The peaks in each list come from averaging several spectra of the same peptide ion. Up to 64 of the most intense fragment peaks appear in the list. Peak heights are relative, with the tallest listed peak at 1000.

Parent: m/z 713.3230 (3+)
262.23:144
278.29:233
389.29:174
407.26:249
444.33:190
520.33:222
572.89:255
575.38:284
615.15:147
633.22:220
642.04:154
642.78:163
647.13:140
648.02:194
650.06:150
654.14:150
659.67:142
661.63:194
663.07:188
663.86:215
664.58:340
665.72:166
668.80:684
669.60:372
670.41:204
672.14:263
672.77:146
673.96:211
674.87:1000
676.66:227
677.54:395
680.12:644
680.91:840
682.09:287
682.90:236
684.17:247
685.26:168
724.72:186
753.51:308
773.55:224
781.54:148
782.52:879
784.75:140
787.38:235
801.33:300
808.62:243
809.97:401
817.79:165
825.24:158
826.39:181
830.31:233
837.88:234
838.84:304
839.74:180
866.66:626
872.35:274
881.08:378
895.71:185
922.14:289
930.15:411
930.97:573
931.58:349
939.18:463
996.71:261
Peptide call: NFSLISNSMT(ph)SNELLEMK (confidence 0.30); NFSLISNSMTS(ph)NELLEMK (confidence 0.30); NFSLISNS(ph)MTSNELLEMK (confidence 0.20); NFSLIS(ph)NSMTSNELLEMK (confidence 0.20)
The peaks do not settle the modification site.
Species: Plasmodium falciparum
Ions assigned for the leading candidate: y2 = 278.29, y3 = 407.26, y4 = 520.33, y5 = 633.22, y9²⁺ = 572.89, y13²⁺ = 782.52, y14²⁺ = 838.84, y15²⁺ = 895.71, y16²⁺ = 939.18, b2 = 262.23, b5 = 575.38, b13²⁺ = 753.51, b14²⁺ = 809.97, b15²⁺ = 866.66, b16²⁺ = 930.97, b17²⁺ = 996.71, precursor-H3PO4³⁺ = 680.91

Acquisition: Sample: Plasmodium falciparum. Fragmentation type: CID. Expect fragment mass errors of up to 0.5 m/z.